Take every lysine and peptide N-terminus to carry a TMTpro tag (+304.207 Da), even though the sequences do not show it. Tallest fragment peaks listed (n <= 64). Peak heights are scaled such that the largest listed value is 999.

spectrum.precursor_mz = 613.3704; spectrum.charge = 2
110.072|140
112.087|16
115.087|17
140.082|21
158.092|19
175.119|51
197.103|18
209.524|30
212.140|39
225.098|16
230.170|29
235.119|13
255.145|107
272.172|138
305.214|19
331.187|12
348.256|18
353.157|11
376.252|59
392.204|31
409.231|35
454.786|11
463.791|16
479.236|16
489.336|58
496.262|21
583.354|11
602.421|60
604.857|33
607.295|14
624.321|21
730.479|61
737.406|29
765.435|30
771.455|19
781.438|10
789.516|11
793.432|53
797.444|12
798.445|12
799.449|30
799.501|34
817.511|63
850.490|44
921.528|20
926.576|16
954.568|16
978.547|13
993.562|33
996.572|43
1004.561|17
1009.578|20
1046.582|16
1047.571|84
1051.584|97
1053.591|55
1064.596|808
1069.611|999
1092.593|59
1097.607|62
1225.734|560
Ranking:
1) ALLQSHPR - 99%
Mods: only the fixed ones; Formula: C48[13C]7H93N15[15N]2O14; Calculated mass: 1224.7263 Da; Share of listed intensity explained: 38%; Bonds covered: 7 of 7; Protein: Carnitine O-acetyltransferase (CRAT, P43155); Location: 616-623; Species: Homo sapiens; Stretches of unproven order: none
Labelled peaks: 110.072 (H immonium) | 112.087 (R-NH3 immonium) | 158.092 (y1-NH3) | 175.119 (y1) | 255.145 (y2-NH3) | 272.172 (y2) | 305.214 (tag ion) | 348.256 (a1) | 353.157 (int QSH) | 376.252 (b1) | 392.204 (y3-NH3) | 409.231 (y3) | 479.236 (y4-NH3) | 489.336 (b2) | 496.262 (y4) | 602.421 (b3) | 604.857 (precursor-NH3++) | 607.295 (y5-NH3) | 624.321 (y5) | 730.479 (b4) | 737.406 (y6) | 789.516 (a5) | 799.501 (b5-H2O) | 817.511 (b5) | 850.490 (y7) | 926.576 (a6) | 954.568 (b6) | 1225.734 (precursor)

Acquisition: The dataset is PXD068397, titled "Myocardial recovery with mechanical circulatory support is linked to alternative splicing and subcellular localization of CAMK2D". The sample was sourced from Homo sapiens. Proteins were digested with trypsin. The instrument used was Q Exactive HF-X. Peaks come from MaxQuant's processed lists, in which most multiply charged fragments are given as 1+.